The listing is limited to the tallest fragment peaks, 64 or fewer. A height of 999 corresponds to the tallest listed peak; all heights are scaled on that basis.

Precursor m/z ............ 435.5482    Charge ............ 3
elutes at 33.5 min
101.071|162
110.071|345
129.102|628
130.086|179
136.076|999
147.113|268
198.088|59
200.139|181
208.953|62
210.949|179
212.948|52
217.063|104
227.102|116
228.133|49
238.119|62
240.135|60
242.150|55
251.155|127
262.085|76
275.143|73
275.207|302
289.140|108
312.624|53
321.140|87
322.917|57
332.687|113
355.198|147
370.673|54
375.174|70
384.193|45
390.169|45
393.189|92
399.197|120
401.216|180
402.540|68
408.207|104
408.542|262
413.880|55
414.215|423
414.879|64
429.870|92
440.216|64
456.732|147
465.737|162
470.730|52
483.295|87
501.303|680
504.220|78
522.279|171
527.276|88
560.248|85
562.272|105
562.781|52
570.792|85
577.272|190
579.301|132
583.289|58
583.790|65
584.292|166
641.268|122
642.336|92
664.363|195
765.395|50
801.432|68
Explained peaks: 147.113 = y1, 275.207 = y2, 501.303 = y4, 251.155 = y4(2+), 664.363 = y5, 332.687 = y5(2+), 801.432 = y6, 401.216 = y6(2+), 465.737 = y7(2+), 522.279 = y8(2+), 579.301 = y9(2+), 262.085 = b2, 375.174 = b3, 641.268 = b5, 321.140 = b5(2+), 129.102 = y1-H2O, 130.086 = y1-NH3, 483.295 = y4-H2O, 242.150 = y4-H2O(2+), 456.732 = y7-H2O(2+), 570.792 = y9-NH3(2+), 198.088 = b2-CH4SO, 440.216 = b4-CH4SO, 577.272 = b5-CH4SO, 312.624 = b5-NH3(2+), 414.215 = precursor-CH4SO(3+), 429.870 = precursor-NH3(3+), 200.139 = int. NI-CO, 227.102 = int. PE, 228.133 = int. NI, 355.198 = int. PEK, 390.169 = int. YPE, 110.071 = H immonium, 136.076 = Y immonium
Sequences that fit:
1) M[+15.9949]NIEHYPEKK - 99%
Modified residues: oxidation on M1
Formula: C57H89N15O18S
Monoisotopic mass: 1303.6231 Da
Precursor mass error: -0.2 ppm
Intensity explained: 71%
Neutral mass: 1303.623 Da
Residues whose order the peaks leave open: P7-E8

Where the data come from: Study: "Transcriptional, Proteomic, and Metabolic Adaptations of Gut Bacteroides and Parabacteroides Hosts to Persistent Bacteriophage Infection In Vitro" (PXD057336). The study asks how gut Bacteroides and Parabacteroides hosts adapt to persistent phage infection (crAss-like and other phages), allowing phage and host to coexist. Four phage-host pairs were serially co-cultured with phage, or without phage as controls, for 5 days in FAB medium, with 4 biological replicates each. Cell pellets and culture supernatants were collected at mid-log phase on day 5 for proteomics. Proteins were digested with trypsin. The fragmentation method was HCD, and the measurements were made on Orbitrap Exploris 480.